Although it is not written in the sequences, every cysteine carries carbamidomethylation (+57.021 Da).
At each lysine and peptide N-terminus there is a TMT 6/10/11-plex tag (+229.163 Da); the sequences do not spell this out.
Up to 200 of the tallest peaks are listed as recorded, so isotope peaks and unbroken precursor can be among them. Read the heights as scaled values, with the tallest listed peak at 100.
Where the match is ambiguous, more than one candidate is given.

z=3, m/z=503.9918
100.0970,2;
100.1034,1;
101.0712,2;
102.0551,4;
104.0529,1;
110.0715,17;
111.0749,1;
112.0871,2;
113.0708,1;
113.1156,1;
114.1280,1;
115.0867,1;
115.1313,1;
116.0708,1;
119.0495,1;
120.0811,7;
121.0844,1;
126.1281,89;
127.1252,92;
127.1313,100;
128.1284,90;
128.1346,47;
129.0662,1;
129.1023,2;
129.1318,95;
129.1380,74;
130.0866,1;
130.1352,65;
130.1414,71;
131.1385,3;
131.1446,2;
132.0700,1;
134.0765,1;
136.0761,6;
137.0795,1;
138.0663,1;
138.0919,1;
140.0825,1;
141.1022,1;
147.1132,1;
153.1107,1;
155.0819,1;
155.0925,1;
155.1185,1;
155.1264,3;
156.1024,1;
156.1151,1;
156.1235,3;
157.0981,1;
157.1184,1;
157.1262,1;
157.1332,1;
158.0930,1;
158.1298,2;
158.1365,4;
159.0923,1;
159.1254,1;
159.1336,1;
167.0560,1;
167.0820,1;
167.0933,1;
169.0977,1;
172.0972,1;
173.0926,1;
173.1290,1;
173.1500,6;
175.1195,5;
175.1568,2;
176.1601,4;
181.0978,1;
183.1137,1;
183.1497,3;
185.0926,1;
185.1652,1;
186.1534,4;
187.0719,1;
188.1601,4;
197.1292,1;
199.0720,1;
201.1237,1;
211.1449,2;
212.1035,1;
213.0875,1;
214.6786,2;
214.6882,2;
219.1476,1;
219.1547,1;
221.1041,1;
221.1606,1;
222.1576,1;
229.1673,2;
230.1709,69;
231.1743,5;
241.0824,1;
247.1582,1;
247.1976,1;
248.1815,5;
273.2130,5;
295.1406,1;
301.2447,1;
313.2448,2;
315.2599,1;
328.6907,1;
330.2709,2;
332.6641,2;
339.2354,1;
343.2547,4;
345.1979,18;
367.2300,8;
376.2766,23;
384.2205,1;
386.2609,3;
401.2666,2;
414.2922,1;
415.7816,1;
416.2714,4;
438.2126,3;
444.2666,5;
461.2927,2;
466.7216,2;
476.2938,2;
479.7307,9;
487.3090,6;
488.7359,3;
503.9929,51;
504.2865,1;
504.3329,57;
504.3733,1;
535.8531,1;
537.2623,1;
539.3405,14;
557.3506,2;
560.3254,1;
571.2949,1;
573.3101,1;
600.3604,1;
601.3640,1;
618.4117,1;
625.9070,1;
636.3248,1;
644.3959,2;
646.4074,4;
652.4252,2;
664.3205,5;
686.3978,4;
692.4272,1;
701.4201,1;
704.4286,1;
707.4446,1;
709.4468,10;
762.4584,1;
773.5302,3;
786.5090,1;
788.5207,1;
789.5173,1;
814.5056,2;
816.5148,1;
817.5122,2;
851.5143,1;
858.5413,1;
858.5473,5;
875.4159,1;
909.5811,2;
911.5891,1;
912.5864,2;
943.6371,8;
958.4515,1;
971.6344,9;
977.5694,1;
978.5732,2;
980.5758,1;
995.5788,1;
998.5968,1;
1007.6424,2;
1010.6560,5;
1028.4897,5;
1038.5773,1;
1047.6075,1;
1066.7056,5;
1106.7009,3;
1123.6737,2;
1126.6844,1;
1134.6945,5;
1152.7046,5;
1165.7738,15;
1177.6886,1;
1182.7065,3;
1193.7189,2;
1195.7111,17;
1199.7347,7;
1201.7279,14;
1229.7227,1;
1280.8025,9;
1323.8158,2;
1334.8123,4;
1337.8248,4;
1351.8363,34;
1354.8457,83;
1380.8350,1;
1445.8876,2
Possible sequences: {"DVKGLYK": "99%"}
Modifications: only the fixed ones; Formula: C62[13C]12H123N12[15N]3O17; Theoretical neutral mass: 1508.9535 Da; Precursor error: +0.0 ppm; Explained intensity: 66%; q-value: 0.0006; Order not fixed by the main ion series: none
Labelled peaks: 127.13 = reporter ion | 129.13 = reporter ion | 127.13 = reporter ion | 128.13 = reporter ion | 126.13 = reporter ion | 129.14 = reporter ion | 130.14 = reporter ion | 230.17 = cleaved tag | 130.14 = reporter ion | 503.99 = prec(3+) | 128.13 = reporter ion | 376.28 = y1 | 345.20 = b1 | 1165.77 = y6 | 539.34 = y2 | 709.45 = y4 | 971.63 = b5 | 943.64 = a5 | 136.08 = imm. Y | 1134.69 = b6 | 231.17 = cleaved tag+i | 444.27 = b2 | 858.55 = b4 | 1066.71 = y5 | 416.27 = a2 | 131.14 = reporter ion | 1106.70 = a6 | 773.53 = a3 | 131.14 = reporter ion | 652.43 = y3 | 401.27 = b3(2+) | 137.08 = imm. Y+i

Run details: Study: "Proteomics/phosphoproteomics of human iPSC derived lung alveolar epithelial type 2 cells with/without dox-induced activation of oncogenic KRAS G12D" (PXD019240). The analysed material came from Homo sapiens. The sample: strain: iPSC line with NKX2-1 GFP and SFTPC tdTomato reporters; material: iPSC-derived alveolar epithelial type 2 cells; genotype: doxycycline-inducible KRAS G12D in AAVS1; extract: whole proteome; tmt mix: doxycycline vs vehicle. enzyme=trypsin. Spectra from Q Exactive HF-X. Peaks come from MaxQuant's processed lists, in which most multiply charged fragments are given as 1+.